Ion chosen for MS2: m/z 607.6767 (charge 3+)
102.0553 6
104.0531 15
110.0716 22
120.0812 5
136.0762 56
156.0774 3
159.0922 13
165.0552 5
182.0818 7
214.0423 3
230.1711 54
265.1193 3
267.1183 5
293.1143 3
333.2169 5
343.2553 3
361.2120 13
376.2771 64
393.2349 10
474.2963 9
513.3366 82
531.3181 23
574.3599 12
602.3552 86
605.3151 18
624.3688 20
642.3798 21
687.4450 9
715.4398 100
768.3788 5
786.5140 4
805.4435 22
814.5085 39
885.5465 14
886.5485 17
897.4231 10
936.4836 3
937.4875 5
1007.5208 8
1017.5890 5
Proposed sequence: (tmt)-MLGALVAMYEHK(tmt)
Confidence: confident
Error: -0.6 ppm
Share of listed intensity explained: 86%
Bond coverage: 11 of 11
Termini: one end was not made by the enzyme
Stretches of unproven order: none
Peak identities:
| m/z | ion |
|---|---|
| 376.28 | y1 |
| 513.34 | y2 |
| 642.38 | y3 |
| 805.44 | y4 |
| 936.48 | y5 |
| 1007.52 | y6 |
| 361.21 | b1 |
| 474.30 | b2 |
| 531.32 | b3 |
| 602.36 | b4 |
| 715.44 | b5 |
| 814.51 | b6 |
| 885.55 | b7 |
| 624.37 | y3-H2O |
| 333.22 | a1 |
| 574.36 | a4 |
| 687.45 | a5 |
| 786.51 | a6 |
| 265.12 | int YE-CO |
| 293.11 | int YE |
| 102.06 | E immonium |
| 104.05 | M immonium |
| 110.07 | H immonium |
| 136.08 | Y immonium |
| 230.17 | intact tag |

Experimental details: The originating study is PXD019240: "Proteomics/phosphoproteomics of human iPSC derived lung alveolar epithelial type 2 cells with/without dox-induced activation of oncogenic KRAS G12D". The sample was obtained from Homo sapiens. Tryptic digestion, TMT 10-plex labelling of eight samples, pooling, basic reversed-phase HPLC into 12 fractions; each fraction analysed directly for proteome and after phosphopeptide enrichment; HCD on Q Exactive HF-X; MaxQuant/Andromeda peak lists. Conditions of this sample: strain: iPSC line with NKX2-1 GFP and SFTPC tdTomato reporters; material: iPSC-derived alveolar epithelial type 2 cells; genotype: doxycycline-inducible KRAS G12D in AAVS1; extract: whole proteome; tmt mix: doxycycline vs vehicle. Cleavage enzyme: trypsin. The mass spectrometer was Q Exactive HF-X. Peaks come from MaxQuant's processed lists, in which most multiply charged fragments are given as 1+.